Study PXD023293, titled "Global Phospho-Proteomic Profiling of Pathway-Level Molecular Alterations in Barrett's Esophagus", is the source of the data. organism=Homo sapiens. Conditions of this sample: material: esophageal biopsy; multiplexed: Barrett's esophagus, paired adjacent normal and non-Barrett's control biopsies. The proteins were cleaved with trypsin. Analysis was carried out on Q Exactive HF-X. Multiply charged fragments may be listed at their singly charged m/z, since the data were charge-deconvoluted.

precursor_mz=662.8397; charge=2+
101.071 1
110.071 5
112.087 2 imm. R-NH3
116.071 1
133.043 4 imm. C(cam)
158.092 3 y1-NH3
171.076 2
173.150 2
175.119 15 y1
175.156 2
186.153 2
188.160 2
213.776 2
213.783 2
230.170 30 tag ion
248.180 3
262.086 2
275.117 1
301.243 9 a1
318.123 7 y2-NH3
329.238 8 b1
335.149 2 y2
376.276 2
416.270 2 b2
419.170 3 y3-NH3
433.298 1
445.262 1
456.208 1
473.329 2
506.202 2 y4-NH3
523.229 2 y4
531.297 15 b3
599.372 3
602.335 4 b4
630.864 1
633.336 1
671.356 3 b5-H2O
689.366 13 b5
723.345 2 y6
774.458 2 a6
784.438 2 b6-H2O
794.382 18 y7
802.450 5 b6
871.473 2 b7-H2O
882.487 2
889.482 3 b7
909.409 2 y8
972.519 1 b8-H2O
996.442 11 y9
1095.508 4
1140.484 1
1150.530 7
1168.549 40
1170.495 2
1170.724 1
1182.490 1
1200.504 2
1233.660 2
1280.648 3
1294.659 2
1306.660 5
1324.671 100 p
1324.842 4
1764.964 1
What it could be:
* (tmt)-VSDASISTC(cam)R	99%
PTMs: a TMT 6/10/11-plex tag on the N-terminus and carbamidomethylation on C9 | Theoretical neutral mass: 1323.6656 Da | Backbone bonds with an ion: 9 of 9 | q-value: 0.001 | Precursor neutral mass: 1323.665 Da | Order not shown by the fragments: none